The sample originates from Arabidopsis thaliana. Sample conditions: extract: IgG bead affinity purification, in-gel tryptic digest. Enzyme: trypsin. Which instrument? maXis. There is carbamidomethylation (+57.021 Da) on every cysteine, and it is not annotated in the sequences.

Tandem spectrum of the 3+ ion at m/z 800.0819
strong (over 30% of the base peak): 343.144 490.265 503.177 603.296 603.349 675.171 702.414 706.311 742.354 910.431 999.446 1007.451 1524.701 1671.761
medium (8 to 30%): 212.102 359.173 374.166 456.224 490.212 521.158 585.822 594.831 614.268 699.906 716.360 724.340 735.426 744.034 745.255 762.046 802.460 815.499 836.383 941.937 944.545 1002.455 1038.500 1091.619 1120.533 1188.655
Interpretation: YEYWSSLAPLPFEIVLSAGQK 90%
PTMs: none | Formula: C115H168N24O32 | Monoisotopic mass: 2397.2256 Da | Error: -0.7 ppm | Explained intensity: 24% | Cleavages seen: 9 of 20 | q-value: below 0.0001 | Measured neutral mass: 2397.224 Da
Annotated peaks: 490.265 = y5, 585.822 = y11-H2O(2+), 594.831 = y11(2+), 603.349 = y6, 699.906 = y13(2+), 702.414 = y7, 735.426 = y14(2+), 815.499 = y8, 944.545 = y9, 1091.619 = y10, 1188.655 = y11